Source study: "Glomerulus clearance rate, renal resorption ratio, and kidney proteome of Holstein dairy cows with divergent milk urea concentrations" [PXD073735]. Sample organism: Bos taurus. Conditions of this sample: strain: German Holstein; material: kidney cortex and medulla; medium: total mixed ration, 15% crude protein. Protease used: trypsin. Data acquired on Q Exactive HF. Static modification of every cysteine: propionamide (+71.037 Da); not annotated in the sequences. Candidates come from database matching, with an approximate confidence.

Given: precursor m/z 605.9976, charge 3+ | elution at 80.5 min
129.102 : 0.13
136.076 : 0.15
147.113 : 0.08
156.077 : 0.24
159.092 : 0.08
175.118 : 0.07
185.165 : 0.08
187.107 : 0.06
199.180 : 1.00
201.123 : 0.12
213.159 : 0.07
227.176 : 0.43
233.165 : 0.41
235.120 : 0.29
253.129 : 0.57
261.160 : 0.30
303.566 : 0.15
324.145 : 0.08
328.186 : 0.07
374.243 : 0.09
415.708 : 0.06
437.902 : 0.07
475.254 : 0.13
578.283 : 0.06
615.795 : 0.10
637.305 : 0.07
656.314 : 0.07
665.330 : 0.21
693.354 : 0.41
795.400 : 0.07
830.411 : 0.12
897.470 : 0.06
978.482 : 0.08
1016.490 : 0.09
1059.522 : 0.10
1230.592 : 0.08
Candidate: LIFIVDVWHPELTPH - near certain
PTMs: none; Formula: C89H130N20O21; Precursor mass error: -0.5 ppm; Cleavages seen: 9 of 14; Source protein: Aspartyl/asparaginyl beta-hydroxylase (ASPH, Q28056); Protein's organism: Bos taurus; Neutral mass: 1814.971 Da; Specificity: one end was not made by the enzyme
Marked peaks: 199.18 (a2), 253.13 (y2), 227.18 (b2), 233.17 (int IF-CO), 693.35 (y6), 261.16 (int IF), 235.12 (y2-H2O), 156.08 (y1), 665.33 (y11^2+), 475.25 (int FIVD), 830.41 (y7), 615.80 (y10^2+), 1016.49 (y8), 374.24 (b3), 185.17 (int IV-CO), 159.09 (W immonium), 1230.59 (y10), 324.15 (int WH), 795.40 (y13^2+), 213.16 (int IV), 328.19 (int IVD), 415.71 (y7^2+), 578.28 (y5-H2O)